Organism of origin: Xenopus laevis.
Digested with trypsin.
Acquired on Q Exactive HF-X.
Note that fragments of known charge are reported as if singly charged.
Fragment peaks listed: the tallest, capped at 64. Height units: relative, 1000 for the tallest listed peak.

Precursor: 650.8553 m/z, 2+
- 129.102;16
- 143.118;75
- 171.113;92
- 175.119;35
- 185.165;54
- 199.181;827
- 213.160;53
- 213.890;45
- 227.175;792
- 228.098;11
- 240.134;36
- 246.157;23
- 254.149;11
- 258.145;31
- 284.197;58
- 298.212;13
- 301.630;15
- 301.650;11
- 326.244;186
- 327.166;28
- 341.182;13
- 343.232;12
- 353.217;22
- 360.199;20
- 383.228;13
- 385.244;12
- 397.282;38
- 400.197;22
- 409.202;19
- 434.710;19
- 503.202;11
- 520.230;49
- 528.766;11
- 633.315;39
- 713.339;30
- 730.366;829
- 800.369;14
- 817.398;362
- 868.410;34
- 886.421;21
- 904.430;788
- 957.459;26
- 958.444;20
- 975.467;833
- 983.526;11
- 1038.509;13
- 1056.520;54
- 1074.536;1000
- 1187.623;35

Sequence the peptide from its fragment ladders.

Converting the precursor at m/z 650.8553 (2+) to neutral mass gives 1299.696 Da.

y ladder, starting at 19.018 for water plus a proton, read from the C-terminus:
y1 175.119: +156.101 = R
y2 246.157: +71.038 = A
y3 360.199: +114.042 = N
y4 520.230: +160.031 = C(+57.02)
y5 633.315: +113.085 = L/I
y6 730.366: +97.051 = P
y7 817.398: +87.032 = S
y8 904.430: +87.032 = S
y9 975.467: +71.037 = A
y10 1074.536: +99.069 = V
y11 1187.623: +113.087 = L/I
From the final y ion to the whole peptide (MH+): 113.08 = L/I

Here is the b series, read from the N-terminus and starting from a proton (1.007):
b2 227.175: +226.168 = possibly L/I + L/I
b3 326.244: +99.069 = V
b4 397.282: +71.038 = A

The matching sequence is IIVASSPIC(+57.02)NAR, which has a calculated mass of 1299.697 Da. The masses do not tell L from I, so that choice is not read from the ladders.

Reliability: 99%
Marked peaks: 143.12 = VA-CO internal, 171.11 = VA internal, 175.12 = y1, 185.17 = IV-CO internal, 199.18 = a2, 213.16 = IV internal, 227.18 = b2, 240.13 = VAS-H2O internal, 246.16 = y2, 258.15 = VAS internal, 284.20 = IVA internal, 326.24 = b3, 360.20 = y3, 397.28 = b4, 400.20 = y7-H2O++, 409.20 = y7++, 503.20 = y4-NH3, 520.23 = y4, 528.77 = y10-H2O++, 633.32 = y5, 713.34 = y6-NH3, 730.37 = y6, 800.37 = y7-NH3, 817.40 = y7, 886.42 = y8-H2O, 904.43 = y8, 957.46 = y9-H2O, 958.44 = y9-NH3, 975.47 = y9, 1056.52 = y10-H2O, 1074.54 = y10, 1187.62 = y11